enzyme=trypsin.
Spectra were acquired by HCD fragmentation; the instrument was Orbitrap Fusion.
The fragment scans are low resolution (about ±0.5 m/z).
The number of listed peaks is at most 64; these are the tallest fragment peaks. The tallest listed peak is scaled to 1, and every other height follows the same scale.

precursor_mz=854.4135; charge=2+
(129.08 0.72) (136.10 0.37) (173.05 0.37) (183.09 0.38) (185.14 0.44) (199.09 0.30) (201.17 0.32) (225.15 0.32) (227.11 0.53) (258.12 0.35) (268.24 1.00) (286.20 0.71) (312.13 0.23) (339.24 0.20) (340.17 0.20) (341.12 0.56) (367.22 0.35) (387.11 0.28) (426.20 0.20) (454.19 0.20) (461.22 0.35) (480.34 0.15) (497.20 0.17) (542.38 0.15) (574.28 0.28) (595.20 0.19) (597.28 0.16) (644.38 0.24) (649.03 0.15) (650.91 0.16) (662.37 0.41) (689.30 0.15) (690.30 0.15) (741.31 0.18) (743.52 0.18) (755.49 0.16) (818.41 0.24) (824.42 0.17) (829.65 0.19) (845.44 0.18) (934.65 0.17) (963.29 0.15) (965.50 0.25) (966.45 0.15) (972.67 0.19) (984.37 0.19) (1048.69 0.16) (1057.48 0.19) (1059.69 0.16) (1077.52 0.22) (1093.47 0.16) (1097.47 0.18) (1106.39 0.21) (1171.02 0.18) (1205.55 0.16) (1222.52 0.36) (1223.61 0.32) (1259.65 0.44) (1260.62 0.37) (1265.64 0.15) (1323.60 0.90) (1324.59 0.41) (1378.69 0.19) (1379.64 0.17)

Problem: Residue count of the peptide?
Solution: Residues: 14.

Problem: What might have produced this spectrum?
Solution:
  VTEGVEQFEDIWQK (0.99)

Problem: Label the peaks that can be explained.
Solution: y1-18 = 129.08; a2 = 173.05; b2-18 = 183.09; b2 = 201.17; y2-17 = 258.12; b3-18 = 312.13; b4 = 387.11; y3 = 461.22; y4 = 574.28; b6-18 = 597.28; y5 = 689.30; y11^2 = 690.30; y6 = 818.41; prec-18^2 = 845.44; y7 = 965.50; y7+i = 966.45; y8 = 1093.47; y9-17 = 1205.55; y9 = 1222.52; y9+i = 1223.61; y11 = 1378.69; y11+i = 1379.64